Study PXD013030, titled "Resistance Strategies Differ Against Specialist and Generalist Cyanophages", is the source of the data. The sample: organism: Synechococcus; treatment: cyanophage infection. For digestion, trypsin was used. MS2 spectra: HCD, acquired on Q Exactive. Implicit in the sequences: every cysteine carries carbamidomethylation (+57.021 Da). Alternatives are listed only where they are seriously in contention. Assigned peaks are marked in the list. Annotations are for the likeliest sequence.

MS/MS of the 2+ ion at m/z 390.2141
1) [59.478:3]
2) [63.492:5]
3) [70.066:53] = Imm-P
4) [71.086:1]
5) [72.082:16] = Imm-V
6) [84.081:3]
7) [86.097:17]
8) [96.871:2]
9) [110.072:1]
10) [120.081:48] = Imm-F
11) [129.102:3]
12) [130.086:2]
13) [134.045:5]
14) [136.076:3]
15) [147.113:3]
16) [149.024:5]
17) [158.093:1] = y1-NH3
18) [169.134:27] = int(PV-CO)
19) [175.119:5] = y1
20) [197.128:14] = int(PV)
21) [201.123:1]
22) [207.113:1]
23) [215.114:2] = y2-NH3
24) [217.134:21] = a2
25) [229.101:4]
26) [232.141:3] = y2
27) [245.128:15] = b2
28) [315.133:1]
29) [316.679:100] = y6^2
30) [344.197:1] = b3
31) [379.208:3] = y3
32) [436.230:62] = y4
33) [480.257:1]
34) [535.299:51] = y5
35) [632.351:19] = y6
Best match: FPVGFGR [0.99]
Molecular formula: C38H54N10O8
Theoretical neutral mass: 778.4126 Da
Share of listed intensity explained: 88%
Cleavages seen: 6 of 6
Residues the ladder does not order: none